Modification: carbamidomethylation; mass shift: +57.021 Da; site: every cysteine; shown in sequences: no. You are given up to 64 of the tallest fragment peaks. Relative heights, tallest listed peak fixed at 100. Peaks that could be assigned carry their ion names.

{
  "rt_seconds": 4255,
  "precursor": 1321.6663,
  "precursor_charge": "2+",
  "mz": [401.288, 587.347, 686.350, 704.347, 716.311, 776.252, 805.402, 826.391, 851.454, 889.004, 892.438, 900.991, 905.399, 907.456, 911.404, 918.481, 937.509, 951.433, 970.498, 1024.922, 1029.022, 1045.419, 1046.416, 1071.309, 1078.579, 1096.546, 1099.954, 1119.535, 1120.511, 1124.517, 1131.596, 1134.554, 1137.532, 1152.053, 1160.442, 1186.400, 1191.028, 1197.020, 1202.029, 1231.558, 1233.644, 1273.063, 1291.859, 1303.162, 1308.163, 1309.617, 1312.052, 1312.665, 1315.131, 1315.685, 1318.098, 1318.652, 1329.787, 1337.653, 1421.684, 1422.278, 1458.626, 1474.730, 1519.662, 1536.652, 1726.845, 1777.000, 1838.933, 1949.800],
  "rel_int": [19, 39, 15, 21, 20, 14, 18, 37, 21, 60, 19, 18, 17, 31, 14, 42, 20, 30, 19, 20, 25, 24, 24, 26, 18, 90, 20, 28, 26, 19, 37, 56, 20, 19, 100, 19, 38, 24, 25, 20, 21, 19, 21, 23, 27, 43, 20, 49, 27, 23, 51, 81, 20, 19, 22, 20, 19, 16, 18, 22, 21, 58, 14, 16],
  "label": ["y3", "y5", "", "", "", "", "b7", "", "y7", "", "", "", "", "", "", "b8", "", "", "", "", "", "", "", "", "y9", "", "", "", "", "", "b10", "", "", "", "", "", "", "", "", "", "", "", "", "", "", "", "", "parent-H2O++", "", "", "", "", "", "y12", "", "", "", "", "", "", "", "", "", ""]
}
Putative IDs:
1. NIEALTYLVNSSSGDNLTYGELLR | 0.90
Mods: none | Calculated mass: 2641.3235 Da | Precursor mass error: -2.1 ppm | Share of listed intensity explained: 14%

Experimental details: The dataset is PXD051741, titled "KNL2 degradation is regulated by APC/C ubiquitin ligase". The sample was obtained from Arabidopsis thaliana. The proteins were cleaved with trypsin. Spectrometer: maXis.